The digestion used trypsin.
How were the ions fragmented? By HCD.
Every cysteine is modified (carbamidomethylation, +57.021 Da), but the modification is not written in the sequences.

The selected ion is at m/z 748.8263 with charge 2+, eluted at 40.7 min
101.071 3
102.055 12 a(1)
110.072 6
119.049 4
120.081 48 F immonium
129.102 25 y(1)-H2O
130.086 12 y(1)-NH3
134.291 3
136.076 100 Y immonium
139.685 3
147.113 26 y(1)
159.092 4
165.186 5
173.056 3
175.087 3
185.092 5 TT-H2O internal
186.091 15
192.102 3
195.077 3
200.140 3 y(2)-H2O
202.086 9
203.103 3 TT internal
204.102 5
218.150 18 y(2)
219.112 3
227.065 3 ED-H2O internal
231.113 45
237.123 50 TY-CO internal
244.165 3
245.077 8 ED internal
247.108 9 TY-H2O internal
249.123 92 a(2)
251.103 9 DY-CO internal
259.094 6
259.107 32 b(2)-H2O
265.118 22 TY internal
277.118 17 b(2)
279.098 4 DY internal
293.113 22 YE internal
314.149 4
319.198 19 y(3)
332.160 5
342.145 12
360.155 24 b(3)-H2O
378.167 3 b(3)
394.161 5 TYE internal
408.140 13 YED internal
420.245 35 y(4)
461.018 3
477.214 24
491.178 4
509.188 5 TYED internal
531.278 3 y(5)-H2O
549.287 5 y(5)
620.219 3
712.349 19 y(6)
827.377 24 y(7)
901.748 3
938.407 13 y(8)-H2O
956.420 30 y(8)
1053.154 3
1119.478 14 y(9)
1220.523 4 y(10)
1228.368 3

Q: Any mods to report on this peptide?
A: No, there is none to report.

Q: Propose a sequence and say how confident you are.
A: EFTYEDYETTAK, probability 0.99

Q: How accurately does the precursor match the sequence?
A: Calculated m/z: 748.8250; error: +1.7 ppm.

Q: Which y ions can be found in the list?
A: y1, y2, y3, y4, y5, y6, y7, y8, y9 and y10.

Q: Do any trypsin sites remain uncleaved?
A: Zero.

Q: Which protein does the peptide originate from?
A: Purine nucleoside phosphorylase (Pnp, P23492), residues 4 to 15 (not unique: other genes encoding it, 2).